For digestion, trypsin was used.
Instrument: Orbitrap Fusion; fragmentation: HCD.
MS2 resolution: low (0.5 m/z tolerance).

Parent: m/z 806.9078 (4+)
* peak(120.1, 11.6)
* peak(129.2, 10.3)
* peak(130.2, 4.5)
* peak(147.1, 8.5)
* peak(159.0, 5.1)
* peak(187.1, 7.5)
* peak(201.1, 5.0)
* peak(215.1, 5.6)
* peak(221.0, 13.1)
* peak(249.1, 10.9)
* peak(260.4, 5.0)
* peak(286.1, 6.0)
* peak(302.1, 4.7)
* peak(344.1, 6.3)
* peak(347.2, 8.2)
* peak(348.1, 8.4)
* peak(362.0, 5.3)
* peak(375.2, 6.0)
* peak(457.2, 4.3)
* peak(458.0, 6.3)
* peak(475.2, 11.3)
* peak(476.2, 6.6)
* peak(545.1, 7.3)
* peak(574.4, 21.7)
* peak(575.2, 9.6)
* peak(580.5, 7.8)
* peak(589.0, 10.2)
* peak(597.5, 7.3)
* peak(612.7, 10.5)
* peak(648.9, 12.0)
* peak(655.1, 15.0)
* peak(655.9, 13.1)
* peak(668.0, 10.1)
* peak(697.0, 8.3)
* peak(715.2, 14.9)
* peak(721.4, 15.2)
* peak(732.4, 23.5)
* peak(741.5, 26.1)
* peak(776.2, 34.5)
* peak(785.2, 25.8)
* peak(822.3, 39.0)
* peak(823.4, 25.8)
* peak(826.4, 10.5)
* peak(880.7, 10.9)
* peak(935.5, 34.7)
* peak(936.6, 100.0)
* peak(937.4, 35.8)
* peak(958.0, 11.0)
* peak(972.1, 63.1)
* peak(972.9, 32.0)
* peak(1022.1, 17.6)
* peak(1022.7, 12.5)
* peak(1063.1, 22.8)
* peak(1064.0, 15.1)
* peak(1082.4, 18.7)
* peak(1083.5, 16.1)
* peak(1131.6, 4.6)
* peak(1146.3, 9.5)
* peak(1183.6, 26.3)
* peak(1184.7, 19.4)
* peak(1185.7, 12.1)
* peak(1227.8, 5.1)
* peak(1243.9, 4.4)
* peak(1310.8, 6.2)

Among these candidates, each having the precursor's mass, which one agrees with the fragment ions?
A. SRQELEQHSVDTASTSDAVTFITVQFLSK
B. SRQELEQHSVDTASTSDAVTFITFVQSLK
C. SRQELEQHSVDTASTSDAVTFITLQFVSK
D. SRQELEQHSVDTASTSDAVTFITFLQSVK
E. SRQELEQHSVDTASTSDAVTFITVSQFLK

Candidate B, SRQELEQHSVDTASTSDAVTFITFVQSLK.

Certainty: 0.99
Assignments: 147.1: y1+ | 260.4: y2+ | 347.2: y3+ | 475.2: y4+ | 574.4: y5+ | 721.4: y6+ | 822.3: y7+ | 935.5: y8+ | 1082.4: y9+ | 1183.6: y10+ | 741.5: b13++ | 785.2: b14++ | 936.6: b17++ | 972.1: b18++ | 129.2: y1-H2O+ | 457.2: y4-H2O+ | 826.4: b15-H2O++ | 1063.1: b20-H2O++ | 344.1: a3+ | 715.2: b20+++ or a6+ | 776.2: b14-H2O++ or b14-NH3++ | 120.1: F immonium | 575.2: y5+ M+1 | 823.4: y7+ M+1 | 1083.5: y9+ M+1 | 1184.7: y10+ M+1